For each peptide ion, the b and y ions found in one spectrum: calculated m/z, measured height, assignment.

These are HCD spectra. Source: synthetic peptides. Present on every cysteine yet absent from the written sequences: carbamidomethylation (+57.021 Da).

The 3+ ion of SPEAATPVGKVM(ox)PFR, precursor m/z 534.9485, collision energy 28
BEGIN PEAKS
    175.119 / 4 = y1+
    185.092 / 35 = b2+
    314.135 / 29 = b3+
    385.172 / 15 = b4+
    397.223 / 4 = y6++
    419.240 / 13 = y3+
    425.734 / 12 = y7++
    456.209 / 9 = b5+
    475.268 / 7 = y8++
    523.794 / 100 = y9++
    557.257 / 7 = b6+
    566.276 / 7 = y4+
    574.318 / 43 = y10++
    609.837 / 34 = y11++
    645.355 / 62 = y12++
    665.344 / 14 = y5+
    709.877 / 59 = y13++
    758.403 / 4 = y14++
    793.439 / 2 = y6+
    850.460 / 18 = y7+
    949.529 / 4 = y8+
    1046.582 / 15 = y9+
END PEAKS

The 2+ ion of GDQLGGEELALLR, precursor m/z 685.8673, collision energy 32
BEGIN PEAKS
    173.056 / 13 = b2+
    175.119 / 10 = y1+
    288.203 / 6 = y2+
    301.114 / 39 = b3+
    401.287 / 7 = y3+
    414.198 / 4 = b4+
    471.220 / 1 = b5+
    472.324 / 8 = y4+
    585.408 / 10 = y5+
    714.451 / 13 = y6+
    843.493 / 7 = y7+
    900.515 / 23 = y8+
    957.536 / 100 = y9+
    1070.620 / 24 = y10+
END PEAKS

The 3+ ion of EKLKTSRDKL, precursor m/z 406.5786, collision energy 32
BEGIN PEAKS
    132.102 / 33 = y1+
    260.197 / 22 = y2+
    360.206 / 31 = y6++
    424.253 / 68 = y7++
    480.795 / 28 = y8++
    543.817 / 82 = b9++
    544.843 / 23 = y9++
    618.357 / 24 = y5+
    719.405 / 100 = y6+
    847.500 / 53 = y7+
END PEAKS

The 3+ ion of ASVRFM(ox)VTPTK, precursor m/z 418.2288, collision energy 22
BEGIN PEAKS
    147.113 / 3 = y1+
    159.076 / 14 = b2+
    345.213 / 14 = y3+
    354.679 / 4 = b6++
    446.261 / 6 = y4+
    454.737 / 4 = b8++
    498.271 / 19 = y8++
    545.329 / 4 = y5+
    547.805 / 97 = y9++
    591.321 / 100 = y10++
    708.350 / 2 = b6+
    839.433 / 2 = y7+
END PEAKS

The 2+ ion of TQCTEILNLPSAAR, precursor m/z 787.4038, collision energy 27
BEGIN PEAKS
    175.119 / 6 = y1+
    230.114 / 54 = b2+
    246.156 / 5 = y2+
    317.193 / 3 = y3+
    390.144 / 20 = b3+
    404.225 / 4 = y4+
    491.192 / 5 = b4+
    501.278 / 100 = y5+
    614.362 / 31 = y6+
    620.234 / 15 = b5+
    672.851 / 6 = y12++
    728.405 / 70 = y7+
    733.319 / 10 = b6+
    736.880 / 1 = y13++
    841.489 / 89 = y8+
    846.403 / 6 = b7+
    954.573 / 52 = y9+
    960.445 / 5 = b8+
    1073.530 / 12 = b9+
    1083.616 / 34 = y10+
    1184.663 / 42 = y11+
    1328.651 / 1 = b12+
    1344.694 / 66 = y12+
END PEAKS

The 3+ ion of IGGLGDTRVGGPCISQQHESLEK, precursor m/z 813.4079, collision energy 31
BEGIN PEAKS
    147.113 / 17 = y1+
    171.113 / 22 = b2+
    228.134 / 59 = b3+
    276.155 / 9 = y2+
    341.218 / 9 = b4+
    476.271 / 17 = y4+
    543.265 / 15 = y9++
    605.314 / 15 = y5+
    620.809 / 13 = b13++
    720.867 / 7 = b15++
    728.348 / 15 = y12++
    742.373 / 17 = y6+
    834.904 / 9 = y15++
    870.432 / 11 = y7+
    963.479 / 43 = y17++
    998.490 / 7 = y8+
    1020.992 / 15 = y18++
    1025.492 / 17 = b20++
    1049.503 / 63 = y19++
    1085.522 / 39 = y9+
    1106.045 / 13 = y20++
    1134.556 / 26 = y21++
    1146.556 / 9 = b22++
    1163.066 / 100 = y22++
    1198.606 / 11 = y10+
    1240.610 / 9 = b13+
    1353.694 / 7 = b14+
END PEAKS

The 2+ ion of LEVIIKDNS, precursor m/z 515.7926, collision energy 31
BEGIN PEAKS
    243.134 / 100 = b2+
    342.202 / 19 = b3+
    576.299 / 58 = y5+
    689.383 / 53 = y6+
    788.451 / 83 = y7+
    917.494 / 24 = y8+
END PEAKS

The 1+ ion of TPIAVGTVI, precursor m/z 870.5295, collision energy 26
BEGIN PEAKS
    312.192 / 14 = b3+
    383.229 / 65 = b4+
    482.297 / 100 = b5+
    488.308 / 15 = y5+
    539.319 / 29 = b6+
    559.345 / 16 = y6+
    640.366 / 50 = b7+
    739.435 / 60 = b8+
END PEAKS

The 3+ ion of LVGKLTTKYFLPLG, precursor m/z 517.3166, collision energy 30
BEGIN PEAKS
    189.123 / 12 = y2+
    213.160 / 66 = b2+
    270.181 / 5 = b3+
    286.176 / 48 = y3+
    398.276 / 7 = b4+
    399.260 / 4 = y4+
    502.811 / 5 = b9++
    511.360 / 9 = b5+
    576.345 / 27 = b10++
    576.837 / 19 = y10++
    612.408 / 12 = b6+
    632.887 / 100 = b11++
    669.395 / 3 = y12++
    681.413 / 9 = b12++
    713.456 / 8 = b7+
    841.551 / 8 = b8+
    1004.614 / 2 = b9+
    1151.682 / 13 = b10+
    1264.766 / 2 = b11+
END PEAKS

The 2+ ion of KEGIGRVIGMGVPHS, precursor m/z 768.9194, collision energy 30
BEGIN PEAKS
    243.109 / 19 = y2+
    340.162 / 100 = y3+
    496.251 / 3 = y5+
    549.808 / 5 = b11++
    599.342 / 14 = b12++
    627.292 / 2 = y6+
    640.351 / 8 = y13++
    641.373 / 2 = b6+
    647.869 / 12 = b13++
    684.313 / 3 = y7+
    704.872 / 3 = y14++
    716.398 / 27 = b14++
    797.397 / 1 = y8+
    853.525 / 6 = b8+
    910.547 / 2 = b9+
    1041.587 / 4 = b10+
    1098.609 / 12 = b11+
    1109.588 / 3 = y11+
    1197.677 / 75 = b12+
    1279.694 / 2 = y13+
END PEAKS

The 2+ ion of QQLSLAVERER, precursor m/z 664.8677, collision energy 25
BEGIN PEAKS
    175.119 / 100 = y1+
    257.124 / 22 = b2+
    304.162 / 8 = y2+
    370.208 / 15 = b3+
    457.241 / 12 = b4+
    460.263 / 68 = y3+
    536.809 / 17 = y9++
    589.305 / 7 = y4+
    600.838 / 25 = y10++
    688.374 / 8 = y5+
    759.411 / 10 = y6+
    869.473 / 17 = b8+
    872.495 / 10 = y7+
    959.527 / 25 = y8+
    1072.611 / 14 = y9+
    1154.616 / 64 = b10+
END PEAKS